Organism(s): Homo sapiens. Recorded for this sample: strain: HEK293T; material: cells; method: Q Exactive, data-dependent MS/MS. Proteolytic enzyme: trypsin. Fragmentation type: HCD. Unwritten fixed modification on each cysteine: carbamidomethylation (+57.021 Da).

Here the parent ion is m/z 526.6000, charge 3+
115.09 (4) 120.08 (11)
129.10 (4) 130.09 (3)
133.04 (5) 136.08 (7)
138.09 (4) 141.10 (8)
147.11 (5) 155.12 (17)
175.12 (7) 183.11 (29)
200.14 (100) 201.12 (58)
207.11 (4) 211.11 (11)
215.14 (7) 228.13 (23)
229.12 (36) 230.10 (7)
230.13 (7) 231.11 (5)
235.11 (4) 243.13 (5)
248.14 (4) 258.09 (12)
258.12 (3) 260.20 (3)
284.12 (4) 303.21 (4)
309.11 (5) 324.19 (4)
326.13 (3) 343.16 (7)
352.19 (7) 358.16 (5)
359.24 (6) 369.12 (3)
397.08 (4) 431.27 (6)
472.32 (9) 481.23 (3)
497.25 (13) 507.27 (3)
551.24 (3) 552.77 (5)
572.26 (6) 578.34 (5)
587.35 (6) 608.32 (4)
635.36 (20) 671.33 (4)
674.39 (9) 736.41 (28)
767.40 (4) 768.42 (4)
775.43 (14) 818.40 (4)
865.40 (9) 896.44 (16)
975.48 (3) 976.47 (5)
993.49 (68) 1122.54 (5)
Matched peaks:
m/z 147.11: y1 +K
m/z 303.21: y2 +R
m/z 431.27: y3 +Q
m/z 578.34: y4 +F
m/z 635.36: y5 +G
m/z 736.41: y6 +T
m/z 896.44: y7 +C
m/z 993.49: y8 +P
m/z 497.25: y8^2
m/z 1122.54: y9 +E
m/z 228.13: b2 +NL
m/z 343.16: b3 +D
m/z 129.10: y1-18
m/z 130.09: y1-17
m/z 975.48: y8-18
m/z 976.47: y8-17
m/z 552.77: y9-18^2
m/z 211.11: b2-17
m/z 326.13: b3-17
m/z 200.14: a2
m/z 201.12: int LD-28
m/z 215.14: int LE-28
m/z 229.12: int LD
m/z 230.10: int PC-28
m/z 243.13: int LE
m/z 258.09: int PC
m/z 358.16: int DLE
m/z 120.08: imm. F
m/z 133.04: imm. C(cam)
Rank 1: NLDLEPCTGFQRK (90%)
PTMs: only the fixed ones | Calculated mass: 1576.7668 Da | Precursor error: +7.2 ppm | Cleavages seen: 11 of 12 | Taxon: Homo sapiens
Apparently also in the isolation window: QFTSDIALR (2+, m/z 525.78): y1 175.12, y3 359.24, y4 472.32, y5 587.35, y6 674.39, y7 775.43